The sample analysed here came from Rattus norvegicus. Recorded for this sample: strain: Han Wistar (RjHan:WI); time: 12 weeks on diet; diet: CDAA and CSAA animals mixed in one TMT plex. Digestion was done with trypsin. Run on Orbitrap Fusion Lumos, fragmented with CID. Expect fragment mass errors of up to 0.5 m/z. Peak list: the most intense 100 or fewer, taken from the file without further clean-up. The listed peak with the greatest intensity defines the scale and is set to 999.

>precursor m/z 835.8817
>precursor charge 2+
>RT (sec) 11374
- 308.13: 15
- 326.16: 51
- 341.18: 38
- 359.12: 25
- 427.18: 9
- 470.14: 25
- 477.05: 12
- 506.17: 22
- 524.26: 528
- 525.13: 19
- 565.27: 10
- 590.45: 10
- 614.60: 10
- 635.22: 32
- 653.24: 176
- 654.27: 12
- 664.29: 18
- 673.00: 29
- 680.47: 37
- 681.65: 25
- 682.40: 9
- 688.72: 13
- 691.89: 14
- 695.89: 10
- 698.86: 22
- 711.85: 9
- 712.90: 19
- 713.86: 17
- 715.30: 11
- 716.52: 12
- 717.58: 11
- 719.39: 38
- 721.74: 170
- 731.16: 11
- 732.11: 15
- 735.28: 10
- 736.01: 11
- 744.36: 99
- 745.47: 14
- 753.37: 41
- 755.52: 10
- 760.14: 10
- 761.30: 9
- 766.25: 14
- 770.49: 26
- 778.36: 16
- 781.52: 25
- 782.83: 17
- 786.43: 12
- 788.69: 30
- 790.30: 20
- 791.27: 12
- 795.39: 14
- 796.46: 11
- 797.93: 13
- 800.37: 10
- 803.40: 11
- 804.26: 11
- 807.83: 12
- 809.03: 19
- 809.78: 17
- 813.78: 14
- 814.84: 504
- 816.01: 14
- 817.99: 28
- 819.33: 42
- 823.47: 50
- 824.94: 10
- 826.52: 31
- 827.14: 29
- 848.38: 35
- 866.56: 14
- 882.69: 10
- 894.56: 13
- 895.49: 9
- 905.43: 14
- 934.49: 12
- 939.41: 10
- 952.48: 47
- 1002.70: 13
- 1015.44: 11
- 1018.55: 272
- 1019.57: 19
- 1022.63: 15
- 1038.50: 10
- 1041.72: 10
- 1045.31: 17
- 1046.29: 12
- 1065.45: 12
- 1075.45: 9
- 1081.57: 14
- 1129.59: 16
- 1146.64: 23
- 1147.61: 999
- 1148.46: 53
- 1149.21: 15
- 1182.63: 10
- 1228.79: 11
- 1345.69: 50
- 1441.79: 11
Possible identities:
- [TMT6plex]-SC[Carbamidomethyl]LEEGLEPTC[Carbamidomethyl]F (confidence 99%)
Modified residues: a TMT 6/10/11-plex tag on the N-terminus, carbamidomethylation on C2 and carbamidomethylation on C11; Molecular formula: C68[13C]4H112N15[15N]O25S2; Theoretical neutral mass: 1669.7530 Da; Error: -2.5 ppm; Matched intensity: 54%; Bonds covered: 5 of 11; Taxon: Rattus norvegicus; Neutral mass: 1669.749 Da; Termini: one end was not made by the enzyme; Order not shown by the fragments: S1-E4, G6-L7, P9-T10, C11-F12
Ion assignments: 326.16 is y2, 506.17 is y4-18, 524.26 is y4, 525.13 is y4 isotope, 635.22 is y5-18, 653.24 is y5, 654.27 is y5 isotope, 719.39 is b4, 823.47 is y7, 827.14 is prec-18(2+), 848.38 is b5, 952.48 is y8, 1018.55 is b7, 1019.57 is b7 isotope, 1147.61 is b8, 1148.46 is b8 isotope, 1345.69 is b10